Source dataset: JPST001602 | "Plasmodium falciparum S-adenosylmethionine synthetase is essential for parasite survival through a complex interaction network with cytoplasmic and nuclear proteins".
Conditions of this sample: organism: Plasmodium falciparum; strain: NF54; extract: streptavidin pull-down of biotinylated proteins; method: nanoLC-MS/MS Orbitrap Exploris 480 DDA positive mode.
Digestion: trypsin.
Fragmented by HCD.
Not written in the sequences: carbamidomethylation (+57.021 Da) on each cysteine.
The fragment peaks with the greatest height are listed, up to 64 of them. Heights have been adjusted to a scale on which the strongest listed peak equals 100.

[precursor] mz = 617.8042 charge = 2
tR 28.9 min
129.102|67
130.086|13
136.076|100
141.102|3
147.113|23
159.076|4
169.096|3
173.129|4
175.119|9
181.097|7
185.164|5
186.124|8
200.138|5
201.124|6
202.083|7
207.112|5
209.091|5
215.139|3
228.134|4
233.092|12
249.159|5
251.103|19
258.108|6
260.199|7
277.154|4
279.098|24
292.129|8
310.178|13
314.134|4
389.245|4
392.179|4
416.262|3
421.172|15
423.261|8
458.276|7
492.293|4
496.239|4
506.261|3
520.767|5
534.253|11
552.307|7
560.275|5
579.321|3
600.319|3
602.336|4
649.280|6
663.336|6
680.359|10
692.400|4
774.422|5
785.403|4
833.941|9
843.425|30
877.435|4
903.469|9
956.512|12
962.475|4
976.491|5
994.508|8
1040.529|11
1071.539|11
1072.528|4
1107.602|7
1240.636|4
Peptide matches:
* YDIYQEIYK, probability 0.99
Modifications: none; Error: +1.7 ppm; Matched intensity: 61%; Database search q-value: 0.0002; Residues whose order the peaks leave open: none
Assigned peaks:
136.076 → imm. Y
129.102 → y1-H2O+
843.425 → y6+
279.098 → b2+
147.113 → y1+
251.103 → a2+
421.172 → YQE internal
310.178 → y2+
130.086 → y1-NH3+
956.512 → y7+
1071.539 → y8+
680.359 → y5+
292.129 → YQ internal
423.261 → y3+
552.307 → y4+
663.336 → y5-NH3+
258.108 → QE internal
249.159 → IY-CO internal
392.179 → b3+
277.154 → IY internal